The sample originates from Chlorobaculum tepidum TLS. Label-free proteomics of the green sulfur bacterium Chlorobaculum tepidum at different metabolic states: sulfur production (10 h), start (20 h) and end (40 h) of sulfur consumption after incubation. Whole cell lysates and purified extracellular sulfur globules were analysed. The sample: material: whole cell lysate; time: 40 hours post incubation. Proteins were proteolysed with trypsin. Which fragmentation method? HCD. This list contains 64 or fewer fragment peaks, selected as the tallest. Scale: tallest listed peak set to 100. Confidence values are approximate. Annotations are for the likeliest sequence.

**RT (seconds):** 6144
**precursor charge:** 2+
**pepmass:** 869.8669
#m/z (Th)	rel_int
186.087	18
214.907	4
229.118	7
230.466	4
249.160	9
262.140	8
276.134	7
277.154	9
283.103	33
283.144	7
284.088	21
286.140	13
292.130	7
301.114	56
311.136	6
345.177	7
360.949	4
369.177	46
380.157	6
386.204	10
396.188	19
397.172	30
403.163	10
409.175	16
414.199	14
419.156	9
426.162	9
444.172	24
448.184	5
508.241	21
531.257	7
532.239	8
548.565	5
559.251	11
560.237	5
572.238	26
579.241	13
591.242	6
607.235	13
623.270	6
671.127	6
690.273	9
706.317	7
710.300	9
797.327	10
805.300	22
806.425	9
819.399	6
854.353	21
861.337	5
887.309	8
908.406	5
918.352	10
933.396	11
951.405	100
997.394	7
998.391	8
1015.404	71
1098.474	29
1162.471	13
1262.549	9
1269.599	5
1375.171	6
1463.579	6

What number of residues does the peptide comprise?
It contains 15 residues.

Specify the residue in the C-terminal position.
Lysine, symbol K.

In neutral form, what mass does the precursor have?
From (m/z − 1.00728) × 2 we get 1737.719 Da.

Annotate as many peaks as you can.
186.09 b2
229.12 DL internal
249.16 LY-CO internal
262.14 y2
277.15 LY internal
283.10 b3-H2O
283.14 YF-CO internal
284.09 b3-NH3
286.14 GDL internal
301.11 b3
311.14 YF internal
345.18 y3-CH4SO
386.20 a4
396.19 b4-H2O
397.17 b4-NH3
409.18 y3
414.20 b4
444.17 PGSSD internal
508.24 y4-CH4SO
559.25 b5-H2O
560.24 b5-NH3
572.24 y4
607.24 PGSSDY internal
623.27 y5-CH4SO
706.32 b6-H2O
710.30 y6-CH4SO
797.33 y14-NH3 2+
854.35 y8-CH4SO
861.34 y7
918.35 y8
951.41 y9-CH4SO
997.39 y9-H2O
998.39 y9-H2O iso1
1015.40 y9
1098.47 y10-CH4SO
1162.47 y10

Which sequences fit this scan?
QGDLYFPGSSDYM(ox)DK [0.99]

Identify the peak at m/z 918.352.
m/z 918.352 is identified as y8, representing the last 8 residues (GSSDYMDK), charge 1+.

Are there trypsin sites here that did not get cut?
Missed sites: 0.